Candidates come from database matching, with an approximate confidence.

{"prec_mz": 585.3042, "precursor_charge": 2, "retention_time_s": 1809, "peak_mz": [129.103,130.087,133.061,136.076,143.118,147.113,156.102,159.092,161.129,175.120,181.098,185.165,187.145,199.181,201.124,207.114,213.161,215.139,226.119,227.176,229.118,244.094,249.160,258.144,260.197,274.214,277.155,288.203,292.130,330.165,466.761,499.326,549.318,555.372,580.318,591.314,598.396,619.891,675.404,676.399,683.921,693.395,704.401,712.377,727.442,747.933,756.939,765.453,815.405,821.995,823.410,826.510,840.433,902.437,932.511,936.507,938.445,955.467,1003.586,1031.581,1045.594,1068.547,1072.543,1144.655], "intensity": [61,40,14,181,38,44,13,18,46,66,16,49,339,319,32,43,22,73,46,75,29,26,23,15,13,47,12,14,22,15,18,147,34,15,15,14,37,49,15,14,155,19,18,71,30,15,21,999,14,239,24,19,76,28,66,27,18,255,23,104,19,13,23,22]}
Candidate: TLDQYNFLR
Est. probability: 99%
Mods: none
Precursor error: +5.3 ppm
Matched intensity: 27%
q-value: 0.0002
Measured neutral mass: 1168.594 Da
Identified fragments:
m/z 187.15: a2
m/z 955.47: y7
m/z 136.08: imm. Y
m/z 840.43: y6
m/z 215.14: b2
m/z 712.38: y5
m/z 175.12: y1
m/z 549.32: y4
m/z 823.41: y6-NH3
m/z 938.45: y7-NH3
m/z 330.17: b3
m/z 288.20: y2
m/z 1068.55: y8

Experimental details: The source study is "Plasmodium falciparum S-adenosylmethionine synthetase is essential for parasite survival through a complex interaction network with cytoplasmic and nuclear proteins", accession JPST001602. The sample: organism: Plasmodium falciparum; strain: NF54; extract: streptavidin pull-down of biotinylated proteins; method: nanoLC-MS/MS Orbitrap Exploris 480 DDA positive mode. Digestion was done with trypsin. Which fragmentation method? HCD.